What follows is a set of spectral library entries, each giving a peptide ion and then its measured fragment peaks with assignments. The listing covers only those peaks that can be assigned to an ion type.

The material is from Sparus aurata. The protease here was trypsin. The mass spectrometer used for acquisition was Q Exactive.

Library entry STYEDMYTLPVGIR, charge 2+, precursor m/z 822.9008
'136.075': 100 [imm. Y]
'175.119': 18 [y1]
'541.342': 78 [y5]
'654.429': 24 [y6]
'755.475': 55 [y7]
'918.539': 48 [y8]
'1049.585': 16 [y9]
'1164.613': 20 [y10]
Conf.: 99%

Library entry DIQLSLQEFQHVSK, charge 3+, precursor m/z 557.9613
'120.081': 14 [imm. F]
'129.102': 9 [y1-H2O]
'147.113': 12 [y1]
'201.123': 100 [a2]
'229.118': 14 [b2]
'234.144': 12 [y2]
'470.270': 14 [y4]
'492.747': 11 [y8-H2O^2+]
'493.243': 8 [y8-NH3^2+]
'745.400': 12 [y6]
'874.438': 12 [y7]
'985.473': 11 [y8-NH3]
'1002.494': 7 [y8]
'1202.610': 9 [b10]
Conf.: 99%